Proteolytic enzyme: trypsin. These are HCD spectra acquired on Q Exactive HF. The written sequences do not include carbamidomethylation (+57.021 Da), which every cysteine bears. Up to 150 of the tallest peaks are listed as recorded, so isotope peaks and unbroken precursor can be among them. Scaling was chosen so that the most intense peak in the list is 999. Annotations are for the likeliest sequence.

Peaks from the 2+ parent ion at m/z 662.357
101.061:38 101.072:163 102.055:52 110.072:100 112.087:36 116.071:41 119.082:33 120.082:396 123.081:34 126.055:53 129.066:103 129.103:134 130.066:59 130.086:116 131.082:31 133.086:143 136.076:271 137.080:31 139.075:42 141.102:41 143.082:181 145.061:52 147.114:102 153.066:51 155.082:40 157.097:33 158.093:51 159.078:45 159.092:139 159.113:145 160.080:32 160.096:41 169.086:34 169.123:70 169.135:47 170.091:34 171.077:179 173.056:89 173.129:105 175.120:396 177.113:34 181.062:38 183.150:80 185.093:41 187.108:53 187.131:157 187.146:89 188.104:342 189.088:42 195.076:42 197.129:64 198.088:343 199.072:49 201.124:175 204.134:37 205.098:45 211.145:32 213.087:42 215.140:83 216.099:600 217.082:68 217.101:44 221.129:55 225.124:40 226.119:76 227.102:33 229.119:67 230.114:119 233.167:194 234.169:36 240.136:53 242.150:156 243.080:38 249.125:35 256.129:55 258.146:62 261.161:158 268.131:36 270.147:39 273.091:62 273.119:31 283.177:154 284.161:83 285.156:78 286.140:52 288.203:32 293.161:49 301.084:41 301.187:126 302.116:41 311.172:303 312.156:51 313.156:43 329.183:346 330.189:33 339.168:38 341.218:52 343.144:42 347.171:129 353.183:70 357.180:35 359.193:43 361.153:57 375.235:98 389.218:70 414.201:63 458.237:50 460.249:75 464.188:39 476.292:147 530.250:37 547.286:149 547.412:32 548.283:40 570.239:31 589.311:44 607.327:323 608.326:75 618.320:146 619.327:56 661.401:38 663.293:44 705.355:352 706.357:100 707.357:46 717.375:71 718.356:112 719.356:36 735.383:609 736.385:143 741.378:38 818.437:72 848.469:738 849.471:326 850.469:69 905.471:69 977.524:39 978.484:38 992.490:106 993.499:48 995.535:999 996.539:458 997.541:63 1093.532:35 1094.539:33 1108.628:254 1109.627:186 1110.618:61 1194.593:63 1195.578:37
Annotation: 175.120 [y(1)], 288.203 [y(2)], 375.235 [y(3)], 607.327 [y(5)], 735.383 [y(6)], 848.469 [y(7)], 995.535 [y(8)], 1108.628 [y(9)], 216.099 [b(2)], 329.183 [b(3)], 158.093 [y(1)-NH3], 589.311 [y(5)-H2O], 717.375 [y(6)-H2O], 718.356 [y(6)-NH3], 359.193 [y(6)-H2O++], 977.524 [y(8)-H2O], 198.088 [b(2)-H2O], 199.072 [b(2)-NH3], 311.172 [b(3)-H2O], 312.156 [b(3)-NH3], 458.237 [b(4)-H2O], 188.104 [a(2)], 301.187 [a(3)], 171.077 [int TS-H2O], 173.129 [int SL-CO], 187.146 [int TL-CO], 189.088 [int TS], 197.129 [int TL-H2O], 201.124 [int SL], 215.140 [int TL], 233.167 [int LF-CO], 242.150 [int LQ], 261.161 [int LF], 343.144 [int QMT-H2O], 361.153 [int QMT], 389.218 [int FLQ], 101.072 [immonium Q], 112.087 [immonium R-NH3], 120.082 [immonium F], 217.101 [b(2) M+1], 234.169 [int LF-CO M+1], 330.189 [b(3) M+1], 608.326 [y(5) M+1], 719.356 [y(6)-NH3 M+1], 736.385 [y(6) M+1], 849.471 [y(7) M+1], 850.469 [y(7) M+2], 996.539 [y(8) M+1], 997.541 [y(8) M+2], 1109.627 [y(9) M+1]
Candidate sequences:
* NTLFLQMTSLR (95%)
Molecular formula: C58H98N16O17S | Calculated mass: 1322.7017 Da | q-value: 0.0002 | Precursor neutral mass: 1322.699 Da | Residues the ladder does not order: N1-T2, M7-T8